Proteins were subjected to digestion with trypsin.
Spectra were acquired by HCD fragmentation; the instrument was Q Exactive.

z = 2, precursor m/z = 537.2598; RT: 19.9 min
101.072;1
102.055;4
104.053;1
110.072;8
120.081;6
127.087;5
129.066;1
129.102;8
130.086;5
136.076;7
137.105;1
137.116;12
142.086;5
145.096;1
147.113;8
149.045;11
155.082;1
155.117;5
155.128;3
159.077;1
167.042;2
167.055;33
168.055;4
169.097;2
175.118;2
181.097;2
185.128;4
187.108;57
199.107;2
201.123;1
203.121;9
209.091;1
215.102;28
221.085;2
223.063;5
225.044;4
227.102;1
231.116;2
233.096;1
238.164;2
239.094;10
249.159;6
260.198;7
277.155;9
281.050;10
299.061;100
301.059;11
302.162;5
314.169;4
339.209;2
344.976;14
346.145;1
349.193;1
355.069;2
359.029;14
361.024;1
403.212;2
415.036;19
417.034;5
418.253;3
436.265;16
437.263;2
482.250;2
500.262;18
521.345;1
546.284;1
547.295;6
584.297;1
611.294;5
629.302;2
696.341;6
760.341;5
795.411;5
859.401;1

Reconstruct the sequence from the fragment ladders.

Precursor record: m/z 537.2598 | charge 2+ | neutral mass 1072.505 Da.

y series, C-terminal residue first, counted from water plus a proton (19.018):
y1 155.128: +136.110 = K(+8.01)
y2 302.162: +147.034 = M(+15.99)
y3 403.212: +101.050 = T
y4 500.262: +97.050 = P
y5 629.302: +129.040 = E
y6 760.341: +131.039 = M
y7 859.401: +99.060 = V
From the last y ion to the intact peptide (MH+): 214.11 = perhaps D + V (order unknown)

Here is the b series, read from the N-terminus and starting from a proton (1.007):
b2 215.102: +214.095 = perhaps D + V (order unknown)
b3 314.169: +99.067 = V

The steps fix [214.095 Da]VMEPTM[Oxidation]K[Label:13C(6)15N(2)], where a mass stands for residues that they leave open.

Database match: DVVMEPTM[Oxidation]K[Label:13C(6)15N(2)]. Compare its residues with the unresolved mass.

214.095 = DV (calculated 214.095)
The peptide's calculated mass is 1072.502 Da.

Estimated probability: 0.99
Peak assignments:
y1: 155.13
y2: 302.16
y3: 403.21
y4: 500.26
y5: 629.30
y6: 760.34
y7: 859.40
b2: 215.10
b3: 314.17
y1-H2O: 137.12
y2-CH4SO: 238.16
y3-CH4SO: 339.21
y4-CH4SO: 436.27
y4-H2O: 482.25
y5-H2O: 611.29
y6-CH4SO: 696.34
y7-CH4SO: 795.41
a2: 187.11
int(PTM[Oxidation]): 346.15
imm E: 102.06
imm M: 104.05